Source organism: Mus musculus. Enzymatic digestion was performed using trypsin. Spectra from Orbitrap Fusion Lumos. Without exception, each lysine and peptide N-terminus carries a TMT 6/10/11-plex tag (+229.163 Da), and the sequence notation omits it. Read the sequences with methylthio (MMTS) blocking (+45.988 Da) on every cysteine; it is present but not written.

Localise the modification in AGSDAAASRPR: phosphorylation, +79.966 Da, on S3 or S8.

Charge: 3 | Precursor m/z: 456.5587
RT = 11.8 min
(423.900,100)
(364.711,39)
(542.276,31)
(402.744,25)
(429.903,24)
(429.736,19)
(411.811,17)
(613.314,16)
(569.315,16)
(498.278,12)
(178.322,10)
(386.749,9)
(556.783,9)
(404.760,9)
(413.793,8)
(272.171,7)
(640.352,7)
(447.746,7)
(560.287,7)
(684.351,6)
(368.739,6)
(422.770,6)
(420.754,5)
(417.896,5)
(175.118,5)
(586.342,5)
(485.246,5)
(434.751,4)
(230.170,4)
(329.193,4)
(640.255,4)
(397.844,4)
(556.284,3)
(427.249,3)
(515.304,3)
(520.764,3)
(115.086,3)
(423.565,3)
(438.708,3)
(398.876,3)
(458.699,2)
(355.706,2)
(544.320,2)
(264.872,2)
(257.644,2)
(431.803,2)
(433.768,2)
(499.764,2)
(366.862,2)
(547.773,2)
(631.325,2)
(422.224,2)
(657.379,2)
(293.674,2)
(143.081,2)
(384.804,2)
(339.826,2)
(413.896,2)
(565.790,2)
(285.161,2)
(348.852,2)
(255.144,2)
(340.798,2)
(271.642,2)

The site that agrees with y6(2+) at 329.193, y7(2+) at 364.711 and y5 at 586.342 is S3 and not S8. So it is S3: AGS[Phospho]DAAASRPR.

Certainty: confident
Assignments: 175.118 (y1) | 272.171 (y2) | 515.304 (y4) | 586.342 (y5) | 293.674 (y5(2+)) | 657.379 (y6) | 329.193 (y6(2+)) | 364.711 (y7(2+)) | 422.224 (y8(2+)) | 640.255 (b4) | 255.144 (y2-17) | 498.278 (y4-17) | 569.315 (y5-17) | 285.161 (y5-17(2+)) | 640.352 (y6-17) | 355.706 (y7-18(2+)) | 485.246 (y10-98(2+)) | 427.249 (b3-98) | 542.276 (b4-98) | 613.314 (b5-98) | 684.351 (b6-98) | 499.764 (b9-98(2+)) | 423.900 (p-98(3+)) | 115.086 (int AA-28) | 143.081 (int AA) | 230.170 (intact tag)